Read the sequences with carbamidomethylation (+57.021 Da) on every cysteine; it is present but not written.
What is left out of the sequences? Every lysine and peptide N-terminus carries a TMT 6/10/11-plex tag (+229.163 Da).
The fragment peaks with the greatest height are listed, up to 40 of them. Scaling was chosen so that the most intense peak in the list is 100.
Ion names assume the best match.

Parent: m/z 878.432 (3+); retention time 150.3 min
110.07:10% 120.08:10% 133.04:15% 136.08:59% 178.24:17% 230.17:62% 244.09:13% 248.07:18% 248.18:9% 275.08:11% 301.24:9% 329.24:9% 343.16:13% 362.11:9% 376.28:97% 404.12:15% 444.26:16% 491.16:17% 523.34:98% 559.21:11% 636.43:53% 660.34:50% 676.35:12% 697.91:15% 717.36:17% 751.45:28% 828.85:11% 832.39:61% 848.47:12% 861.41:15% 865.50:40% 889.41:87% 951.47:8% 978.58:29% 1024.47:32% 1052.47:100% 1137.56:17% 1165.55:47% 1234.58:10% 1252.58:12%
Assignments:
ion	m/z
y1	376.28
y2	523.34
y3	636.43
y4	751.45
y5	865.50
y6	978.58
b1	329.24
b2	444.26
b4	660.34
b5	717.36
b6	832.39
b7	889.41
b8	1052.47
b9	1165.55
b10	1252.58
y5-17	848.47
b10-18	1234.58
a1	301.24
a8	1024.47
a9	1137.56
internal NE	244.09
internal SC	248.07
internal CN	275.08
internal LND	343.16
internal SCN	362.11
internal CNE	404.12
internal SCNE	491.16
immonium F	120.08
immonium C(cam)	133.04
immonium Y	136.08
intact tag	230.17
Possible identities:
  VDTDGN(+0.98)GYISCNELNDLFK (confident, 99%)
PTMs: deamidation on N6 | Elemental formula: C108[13C]8H179N25[15N]2O40S | Monoisotopic mass: 2632.2732 Da | Bond coverage: 15 of 18 | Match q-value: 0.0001 | Protein: Lymphocyte cytosolic protein 1 (LCP1, A0ABI7ZKA3) | Residues: 145-163 | Organism: Felis catus | Order not shown by the fragments: T3-D4, C11-E13

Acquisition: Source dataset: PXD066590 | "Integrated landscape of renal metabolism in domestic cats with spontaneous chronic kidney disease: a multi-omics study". Species sampled: Felis catus. Recorded for this sample: material: kidney cortex. Enzyme used for proteolysis: trypsin. Analysis was carried out on Orbitrap Fusion Lumos.